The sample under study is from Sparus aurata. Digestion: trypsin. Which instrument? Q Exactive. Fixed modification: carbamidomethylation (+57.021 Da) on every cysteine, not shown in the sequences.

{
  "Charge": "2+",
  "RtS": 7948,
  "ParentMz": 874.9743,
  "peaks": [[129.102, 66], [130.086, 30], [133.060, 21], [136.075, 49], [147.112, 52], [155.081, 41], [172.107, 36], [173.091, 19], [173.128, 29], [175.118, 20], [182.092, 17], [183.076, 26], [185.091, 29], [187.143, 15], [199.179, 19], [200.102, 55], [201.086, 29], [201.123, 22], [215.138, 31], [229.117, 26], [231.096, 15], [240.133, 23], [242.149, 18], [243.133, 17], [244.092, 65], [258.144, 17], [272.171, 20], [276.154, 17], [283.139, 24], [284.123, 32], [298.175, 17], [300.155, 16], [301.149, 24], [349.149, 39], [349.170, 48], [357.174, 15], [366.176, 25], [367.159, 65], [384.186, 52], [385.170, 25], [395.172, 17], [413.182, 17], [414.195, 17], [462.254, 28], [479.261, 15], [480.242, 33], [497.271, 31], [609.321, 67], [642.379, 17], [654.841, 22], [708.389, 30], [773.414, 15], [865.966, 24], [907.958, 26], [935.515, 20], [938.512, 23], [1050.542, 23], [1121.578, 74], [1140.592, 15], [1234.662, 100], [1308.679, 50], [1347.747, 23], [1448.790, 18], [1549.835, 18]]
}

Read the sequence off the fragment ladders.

A precursor at m/z 874.9743 with charge 2+ means a neutral mass of 1747.934 Da.

We read the y series from the C-terminus, starting from water plus a proton (19.018):
y1 147.112: +128.094 = K
y3 349.170: +202.058 = a gap that could be A + M, or D + S
y4 462.254: +113.084 = L/I
y5 609.321: +147.067 = F
y6 708.389: +99.068 = V
y8 935.515: +227.126 = a gap that could be A + R, or L/I + N, or Q + V
y9 1050.542: +115.027 = D
y10 1121.578: +71.036 = A
y11 1234.662: +113.084 = L/I
y12 1347.747: +113.085 = L/I
y13 1448.790: +101.043 = T
y14 1549.835: +101.045 = T
From the end of the y ladder to the whole peptide (MH+): 199.11 = a gap that could be A + Q

b series | from N-terminus | start H+ (1.007):
b2 200.102: +199.095 = a gap that could be A + Q
b3 301.149: +101.047 = T

That gives <gap 199.095>TTLLAD<gap 227.126>VFL<gap 202.058>K; these steps do not settle the rest. I and L are not distinguished.

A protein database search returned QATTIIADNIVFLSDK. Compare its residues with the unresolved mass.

199.095: QA, 199.096 by calculation
227.126: NI, 227.127 by calculation
202.058: SD, 202.059 by calculation
The peptide's calculated mass is 1747.936 Da.

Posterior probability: 0.99
What each peak is: {"129.102": "y1-H2O", "130.086": "y1-NH3", "147.112": "y1", "155.081": "int AT-H2O", "172.107": "a2", "173.091": "int AT", "173.128": "int LS-CO", "182.092": "b2-H2O", "183.076": "b2-NH3", "187.143": "int TI-CO", "200.102": "b2", "201.123": "int LS", "215.138": "int TI", "283.139": "b3-H2O", "284.123": "b3-NH3", "300.155": "int IAD", "301.149": "b3", "349.170": "y3", "384.186": "b4-H2O", "385.170": "b4-NH3", "414.195": "int IADN", "462.254": "y4", "497.271": "b5-H2O", "609.321": "y5", "708.389": "y6", "865.966": "precursor-H2O^2", "935.515": "y8", "1050.542": "y9", "1121.578": "y10", "1234.662": "y11", "1347.747": "y12", "1448.790": "y13", "1549.835": "y14"}